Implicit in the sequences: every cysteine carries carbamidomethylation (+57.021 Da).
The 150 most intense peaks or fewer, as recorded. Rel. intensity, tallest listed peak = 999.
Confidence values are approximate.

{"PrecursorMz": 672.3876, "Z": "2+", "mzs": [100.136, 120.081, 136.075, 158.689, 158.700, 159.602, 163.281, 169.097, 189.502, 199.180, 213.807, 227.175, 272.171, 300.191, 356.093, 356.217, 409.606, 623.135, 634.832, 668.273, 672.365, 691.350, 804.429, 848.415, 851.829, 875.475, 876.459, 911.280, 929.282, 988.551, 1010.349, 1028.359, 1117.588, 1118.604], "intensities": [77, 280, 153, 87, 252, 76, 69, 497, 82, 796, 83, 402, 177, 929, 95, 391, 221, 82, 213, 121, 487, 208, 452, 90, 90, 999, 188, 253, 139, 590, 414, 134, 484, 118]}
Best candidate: LLELALQQYPR (99%)
PTMs: none
Calculated monoisotopic mass: 1342.7609 Da
Mass error: -0.2 ppm
Matched intensity: 48%
Bond coverage: 6 of 10
Protein match: DnaJ homolog subfamily C member 1 (DNAJC1, Q96KC8)
Residues: 504-514
Stretches of unproven order: Q7-Y9, P10-R11
Annotated peaks:
136.075: Imm-Y
199.180: a2
227.175: b2
272.171: y2
356.217: b3
691.350: y5
804.429: y6
875.475: y7
988.551: y8
1117.588: y9

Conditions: Species of origin: Homo sapiens. Experimental condition: strain: HCT116; material: cells; treatment: DSP crosslinking; extract: immunoprecipitation, on-bead tryptic digest. Protease used: trypsin. MS/MS acquired on Q Exactive Plus. Fragments with a clear isotope pattern were recalculated as singly charged ions.